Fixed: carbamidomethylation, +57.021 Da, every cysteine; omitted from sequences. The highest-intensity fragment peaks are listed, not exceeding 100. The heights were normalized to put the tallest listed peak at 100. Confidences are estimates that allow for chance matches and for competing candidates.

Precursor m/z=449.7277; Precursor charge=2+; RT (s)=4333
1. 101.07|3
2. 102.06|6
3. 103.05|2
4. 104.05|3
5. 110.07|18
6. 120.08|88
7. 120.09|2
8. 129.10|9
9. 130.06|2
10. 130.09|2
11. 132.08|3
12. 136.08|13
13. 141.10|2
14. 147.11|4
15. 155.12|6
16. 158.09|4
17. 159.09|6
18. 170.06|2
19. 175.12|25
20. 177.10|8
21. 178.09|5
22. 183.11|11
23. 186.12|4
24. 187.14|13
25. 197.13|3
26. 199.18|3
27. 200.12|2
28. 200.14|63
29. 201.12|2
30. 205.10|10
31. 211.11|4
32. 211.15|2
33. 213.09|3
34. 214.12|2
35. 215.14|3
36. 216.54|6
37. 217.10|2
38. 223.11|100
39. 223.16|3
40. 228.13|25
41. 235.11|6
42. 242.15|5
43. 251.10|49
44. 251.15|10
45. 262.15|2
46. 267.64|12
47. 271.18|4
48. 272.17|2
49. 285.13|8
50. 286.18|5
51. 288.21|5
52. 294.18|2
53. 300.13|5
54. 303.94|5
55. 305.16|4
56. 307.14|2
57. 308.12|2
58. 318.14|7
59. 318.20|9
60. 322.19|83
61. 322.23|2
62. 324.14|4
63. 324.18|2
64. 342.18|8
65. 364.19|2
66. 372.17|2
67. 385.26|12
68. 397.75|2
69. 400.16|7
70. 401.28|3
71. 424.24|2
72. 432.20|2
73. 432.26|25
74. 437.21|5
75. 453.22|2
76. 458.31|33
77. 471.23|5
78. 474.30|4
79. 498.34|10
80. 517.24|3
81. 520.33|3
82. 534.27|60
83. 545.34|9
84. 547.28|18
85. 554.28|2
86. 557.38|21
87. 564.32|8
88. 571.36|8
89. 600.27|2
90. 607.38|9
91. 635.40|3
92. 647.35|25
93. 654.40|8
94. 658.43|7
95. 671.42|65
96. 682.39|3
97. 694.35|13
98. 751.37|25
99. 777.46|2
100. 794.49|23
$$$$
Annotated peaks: y1 +R at 175.12; y2 +S at 262.15; y4 +GL at 432.26; y5 +N[Deamidated] at 547.28; y6 +F at 694.35; y7 +G at 751.37; b2 +FG at 205.10; y1-NH3 at 158.09; a2 at 177.10; imm F at 120.08
Plausible peptides:
1. FGFN[Deamidated]GLSR (confidence 85%)
2. SYLPDFR picked at isotope +1 (confidence 5%)
The evidence is split between these peptides.
Chemical formula: C41H59N11O12; Matched intensity: 19%; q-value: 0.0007; Protein: DnaJ homolog subfamily B member 5 (Dnajb5, O89114); Location: 144-151; Order not shown by the fragments: G5-L6

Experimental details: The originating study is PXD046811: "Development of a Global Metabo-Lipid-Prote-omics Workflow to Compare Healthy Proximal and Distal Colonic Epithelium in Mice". The sample was obtained from Mus musculus. Recorded for this sample: genotype: wild type; health: healthy. Protein cleavage by trypsin. Fragment spectra were generated by HCD and measured on Q Exactive HF-X.